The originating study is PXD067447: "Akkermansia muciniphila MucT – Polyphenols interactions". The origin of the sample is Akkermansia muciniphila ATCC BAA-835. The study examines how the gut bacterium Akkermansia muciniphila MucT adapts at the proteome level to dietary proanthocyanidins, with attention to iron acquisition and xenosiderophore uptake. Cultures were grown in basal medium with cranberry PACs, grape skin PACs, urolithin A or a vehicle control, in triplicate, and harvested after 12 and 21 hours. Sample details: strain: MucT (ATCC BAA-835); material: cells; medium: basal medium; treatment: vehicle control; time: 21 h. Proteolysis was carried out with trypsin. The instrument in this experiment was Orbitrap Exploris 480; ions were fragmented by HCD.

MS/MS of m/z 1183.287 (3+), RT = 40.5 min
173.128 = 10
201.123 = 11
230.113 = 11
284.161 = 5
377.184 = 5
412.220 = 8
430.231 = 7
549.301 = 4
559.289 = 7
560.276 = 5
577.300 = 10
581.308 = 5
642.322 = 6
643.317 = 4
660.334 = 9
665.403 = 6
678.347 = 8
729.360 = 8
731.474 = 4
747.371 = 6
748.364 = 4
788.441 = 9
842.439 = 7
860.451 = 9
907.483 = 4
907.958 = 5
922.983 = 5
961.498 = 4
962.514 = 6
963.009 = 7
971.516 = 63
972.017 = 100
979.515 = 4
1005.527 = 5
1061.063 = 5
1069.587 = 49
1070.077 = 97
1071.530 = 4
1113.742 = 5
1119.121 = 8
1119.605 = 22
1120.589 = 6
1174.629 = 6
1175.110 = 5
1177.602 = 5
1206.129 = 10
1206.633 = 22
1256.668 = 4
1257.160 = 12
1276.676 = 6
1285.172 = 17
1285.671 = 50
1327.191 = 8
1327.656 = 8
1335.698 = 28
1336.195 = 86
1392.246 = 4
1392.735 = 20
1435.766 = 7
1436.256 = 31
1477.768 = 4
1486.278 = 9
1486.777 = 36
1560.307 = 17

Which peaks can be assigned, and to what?
y9 at 1113.74 | y11²⁺ +TD at 665.40 | y13²⁺ +MD at 788.44 | y16²⁺ +GPD at 922.98 | y17²⁺ +P at 971.52 | y19²⁺ +PV at 1069.59 | y20²⁺ +V at 1119.12 | y21²⁺ +C(pam) at 1206.13 | y22²⁺ +T at 1256.67 | y23²⁺ +G at 1285.17 | y24²⁺ +T at 1335.70 | y25²⁺ +I at 1392.25 | y26²⁺ +S at 1435.77 | y27²⁺ +T at 1486.28 | b2 +SL at 201.12 | b4 +TQ at 430.23 | b5 +F at 577.30 | b6 +T at 678.35 | b9 +SIT at 979.52 | y17-H2O²⁺ at 962.51 | y17-NH3²⁺ at 963.01 | y19-NH3²⁺ at 1061.06 | y23-NH3²⁺ at 1276.68 | y24-NH3²⁺ at 1327.19 | y27-NH3²⁺ at 1477.77 | b3-H2O at 284.16 | b4-H2O at 412.22 | b5-H2O at 559.29 | b5-NH3 at 560.28 | b6-H2O at 660.33 | b7-H2O at 747.37 | b7-NH3 at 748.36 | b8-H2O at 860.45 | b9-H2O at 961.50 | a2 at 173.13 | parent-NH3³⁺ at 1177.60 | TQF internal at 377.18 | y17²⁺ iso1 at 972.02 | y21²⁺ iso1 at 1206.63 | y22²⁺ iso1 at 1257.16 | y24²⁺ iso1 at 1336.20

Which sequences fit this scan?
#1 SLTQFTSITGTC(pam)VPVPGPDMDTDRIIPARFLK | highly likely

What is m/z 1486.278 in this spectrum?
The m/z 1486.278 peak is y27²⁺, meaning the last 27 residues (TSITGTCVPVPGPDMDTDRIIPARFLK), charge 2+.

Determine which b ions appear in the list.
b2, b4, b5, b6 and b9.

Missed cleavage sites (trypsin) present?
The peptide has 2, after R24 and R29.